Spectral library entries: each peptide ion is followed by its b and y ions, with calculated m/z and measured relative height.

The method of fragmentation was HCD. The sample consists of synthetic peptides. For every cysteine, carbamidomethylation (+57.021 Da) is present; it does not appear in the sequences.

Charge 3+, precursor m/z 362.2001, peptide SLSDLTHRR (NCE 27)
175.119|20 y1
201.123|7 b2
285.167|2 y4++
341.709|24 y5++
399.222|6 y6++
442.738|100 y7++
455.741|3 b8++
499.281|11 y8++

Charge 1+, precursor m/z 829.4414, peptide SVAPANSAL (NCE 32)
132.102|1 y1
187.108|18 b2
203.139|4 y2
258.145|14 b3
290.171|3 y3
355.198|8 b4
404.214|7 y4
426.235|4 b5
475.251|4 y5
540.278|2 b6
572.304|100 y6
627.310|5 b7
643.341|29 y7

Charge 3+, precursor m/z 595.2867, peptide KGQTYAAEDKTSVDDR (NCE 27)
175.119|22 y1
186.124|3 b2
290.146|100 y2
314.182|5 b3
325.169|2 b6++
346.664|7 y6++
405.173|7 y3
410.712|27 y7++
415.230|3 b4
468.225|39 y8++
504.241|13 y4
532.746|5 y9++
546.770|4 b10++
568.265|7 y10++
578.293|10 b5
591.273|55 y5
597.293|23 b11++
603.784|10 y11++
640.810|6 b12++
649.330|16 b6
685.315|10 y12++
690.344|3 b13++
692.321|81 y6
720.367|17 b7
735.839|18 y13++
747.857|93 b14++
799.868|9 y14++
805.371|19 b15++
820.416|7 y7
828.379|81 y15++
849.410|32 b8
935.443|7 y8
964.437|33 b9
1064.485|3 y9
1092.532|8 b10
1135.523|3 y10
1206.560|1 y11

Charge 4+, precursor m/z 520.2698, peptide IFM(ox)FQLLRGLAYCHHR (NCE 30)
175.119|16 y1
225.122|6 y3++
261.160|21 b2
305.137|4 y4++
312.178|9 y2
386.669|6 y5++
408.195|3 b3
422.188|6 y6++
428.224|2 y10+++
449.237|9 y3
465.919|2 y11+++
507.240|2 y8++
508.605|7 y12+++
557.628|43 y13+++
606.640|46 y14+++
609.267|11 y4
641.833|19 y10++
655.663|35 y15+++
698.375|41 y11++
762.404|53 y12++
772.331|11 y5
835.938|100 y13++
843.368|10 y6
909.456|8 y14++
1013.473|2 y8

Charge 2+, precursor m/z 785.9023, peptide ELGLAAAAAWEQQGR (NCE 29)
175.119|30 y1
232.140|7 y2
243.134|8 b2
300.155|32 b3
360.199|7 y3
413.239|7 b4
484.277|18 b5
488.258|8 y4
617.300|24 y5
626.351|7 b7
721.381|10 y14++
768.425|22 b9
803.379|67 y6
874.417|66 y7
945.454|89 y8
1016.491|86 y9
1087.528|100 y10
1158.565|85 y11
1328.671|24 y13